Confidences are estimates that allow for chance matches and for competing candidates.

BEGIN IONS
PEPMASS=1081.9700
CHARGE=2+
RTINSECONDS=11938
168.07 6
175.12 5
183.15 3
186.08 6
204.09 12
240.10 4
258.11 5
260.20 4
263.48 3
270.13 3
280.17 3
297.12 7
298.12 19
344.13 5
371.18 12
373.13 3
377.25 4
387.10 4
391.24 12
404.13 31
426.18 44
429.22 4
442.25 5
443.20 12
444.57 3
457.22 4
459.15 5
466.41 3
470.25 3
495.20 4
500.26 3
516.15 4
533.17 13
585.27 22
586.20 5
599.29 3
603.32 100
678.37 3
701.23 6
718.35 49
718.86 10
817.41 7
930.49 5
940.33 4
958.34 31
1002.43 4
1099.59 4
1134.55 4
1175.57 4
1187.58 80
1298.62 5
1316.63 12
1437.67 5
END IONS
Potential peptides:
* QWQC[+57.0215]DQEPC[+57.0215]LVDPDMIK picked at isotope +1: fairly high, 85%
Chemical formula: C91H140N24O31S3 | Theoretical neutral mass: 2160.9278 Da | From protein: Tubulointerstitial nephritis antigen-like (TINAGL1, Q9GZM7) | Residues: 132-148 | Organism: Homo sapiens | Order not fixed by the main ion series: Q1-Q3, C4-Q6, P8-C9, P13-D14, I16-K17
Peak assignments: 240.10 = internal QE-H2O, 258.11 = internal QE, 260.20 = y2, 298.12 = b2-NH3, 344.13 = internal PDM, 371.18 = internal PC[+57.0215]L, 373.13 = internal DQE, 391.24 = y3, 404.13 = internal QC[+57.0215]D, 426.18 = b3-NH3, 443.20 = b3, 457.22 = internal PDMI, 459.15 = internal DPDM, 470.25 = internal PC[+57.0215]LV, 533.17 = internal C[+57.0215]DQE, 585.27 = internal PC[+57.0215]LVD, 586.20 = b4-NH3, 603.32 = y5, 701.23 = b5-NH3, 718.35 = y6, 817.41 = y7, 930.49 = y8, 958.34 = b7-NH3, 1187.58 = y10, 1298.62 = y11-H2O, 1316.63 = y11

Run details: The sample was prepared from Homo sapiens. The peptides result from digestion with trypsin. Fragmentation mode: HCD.